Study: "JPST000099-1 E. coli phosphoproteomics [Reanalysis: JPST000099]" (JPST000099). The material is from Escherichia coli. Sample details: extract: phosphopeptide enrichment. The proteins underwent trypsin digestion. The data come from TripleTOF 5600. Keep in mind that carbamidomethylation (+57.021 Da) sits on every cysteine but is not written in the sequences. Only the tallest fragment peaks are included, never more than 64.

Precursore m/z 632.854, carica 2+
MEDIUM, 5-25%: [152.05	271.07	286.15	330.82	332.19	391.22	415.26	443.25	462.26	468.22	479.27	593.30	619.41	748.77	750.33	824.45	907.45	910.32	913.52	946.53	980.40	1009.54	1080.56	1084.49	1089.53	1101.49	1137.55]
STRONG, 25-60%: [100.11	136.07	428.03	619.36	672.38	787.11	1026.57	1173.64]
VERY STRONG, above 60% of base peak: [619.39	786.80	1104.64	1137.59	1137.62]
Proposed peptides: {"(+28.03)-VGFFNPIASEK(+28.03)": "90%"}
Bonds covered: 7 of 10; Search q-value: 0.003; From protein: Small ribosomal subunit protein bS16 (rpsP, P0A7T5); Position in protein: 36-46; Taxon: Escherichia coli
Marked peaks:
ion	m/z
a1+	100.11
b3+	332.19
y3+	391.22
y4+	462.26
b4+	479.27
b5+	593.30
y6+	672.38
y9+	1080.56
y10+	1137.59